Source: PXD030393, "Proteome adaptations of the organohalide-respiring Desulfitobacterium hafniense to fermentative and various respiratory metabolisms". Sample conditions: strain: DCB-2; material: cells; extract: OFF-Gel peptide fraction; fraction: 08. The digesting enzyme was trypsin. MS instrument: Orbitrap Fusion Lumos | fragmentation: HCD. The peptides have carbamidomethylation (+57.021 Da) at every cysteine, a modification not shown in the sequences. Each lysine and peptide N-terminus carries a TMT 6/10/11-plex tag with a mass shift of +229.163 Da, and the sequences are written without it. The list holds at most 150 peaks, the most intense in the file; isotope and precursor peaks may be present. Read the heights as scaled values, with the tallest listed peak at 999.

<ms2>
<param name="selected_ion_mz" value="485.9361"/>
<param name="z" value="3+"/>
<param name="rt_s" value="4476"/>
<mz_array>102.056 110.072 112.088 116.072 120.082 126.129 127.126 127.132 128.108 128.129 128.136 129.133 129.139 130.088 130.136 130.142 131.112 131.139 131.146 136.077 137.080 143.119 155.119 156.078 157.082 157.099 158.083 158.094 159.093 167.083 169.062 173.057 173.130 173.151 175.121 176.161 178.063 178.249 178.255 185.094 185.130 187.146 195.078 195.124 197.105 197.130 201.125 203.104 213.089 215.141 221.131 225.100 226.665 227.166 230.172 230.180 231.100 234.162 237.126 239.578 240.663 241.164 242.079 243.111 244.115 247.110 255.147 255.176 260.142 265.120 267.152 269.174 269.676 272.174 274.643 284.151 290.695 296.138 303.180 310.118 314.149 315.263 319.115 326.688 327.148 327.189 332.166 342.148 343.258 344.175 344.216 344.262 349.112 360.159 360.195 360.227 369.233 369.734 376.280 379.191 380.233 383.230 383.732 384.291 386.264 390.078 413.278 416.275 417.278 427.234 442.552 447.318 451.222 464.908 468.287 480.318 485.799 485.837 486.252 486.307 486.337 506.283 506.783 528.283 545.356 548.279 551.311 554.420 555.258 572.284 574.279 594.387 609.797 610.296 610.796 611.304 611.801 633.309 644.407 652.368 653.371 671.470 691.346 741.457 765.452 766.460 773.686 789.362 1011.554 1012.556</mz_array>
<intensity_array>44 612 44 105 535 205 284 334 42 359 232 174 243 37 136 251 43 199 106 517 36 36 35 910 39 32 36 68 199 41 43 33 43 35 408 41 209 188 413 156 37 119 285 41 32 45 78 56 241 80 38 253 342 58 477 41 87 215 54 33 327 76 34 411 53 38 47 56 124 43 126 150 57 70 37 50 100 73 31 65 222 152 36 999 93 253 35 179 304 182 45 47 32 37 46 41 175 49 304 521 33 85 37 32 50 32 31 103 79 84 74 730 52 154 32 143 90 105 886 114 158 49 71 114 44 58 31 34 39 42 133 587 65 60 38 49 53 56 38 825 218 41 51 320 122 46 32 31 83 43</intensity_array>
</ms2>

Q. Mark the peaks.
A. {"110.072": "imm(H)", "126.129": "tag reporter", "127.126": "tag reporter", "127.132": "tag reporter", "128.129": "tag reporter", "128.136": "tag reporter", "129.133": "tag reporter", "129.139": "tag reporter", "130.136": "tag reporter", "130.142": "tag reporter", "131.139": "tag reporter", "131.146": "tag reporter", "136.077": "imm(Y)", "137.080": "imm(Y) 13C", "156.078": "y1", "157.082": "y1 13C", "225.100": "y2-H2O", "230.172": "cleaved tag", "240.663": "b2++", "241.164": "b2++ 13C", "243.111": "y2", "244.115": "y2 13C", "269.174": "b3++", "269.676": "b3++ 13C", "296.138": "y3-H2O", "310.118": "int. HGD", "314.149": "y3", "315.263": "a1", "326.688": "b4++", "327.189": "b4++ 13C", "343.258": "b1", "344.262": "b1 13C", "383.230": "b5++", "383.732": "b5++ 13C", "427.234": "y4", "480.318": "b2", "506.283": "b7-H2O++", "528.283": "y5", "652.368": "b4", "653.371": "b4 13C", "691.346": "y6", "765.452": "b5", "766.460": "b5 13C", "1011.554": "b7-H2O", "1012.556": "b7-H2O 13C"}

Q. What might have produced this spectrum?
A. LHGDIYTIASH
Assignment confidence: 0.99
Lower-ranked matches: none in contention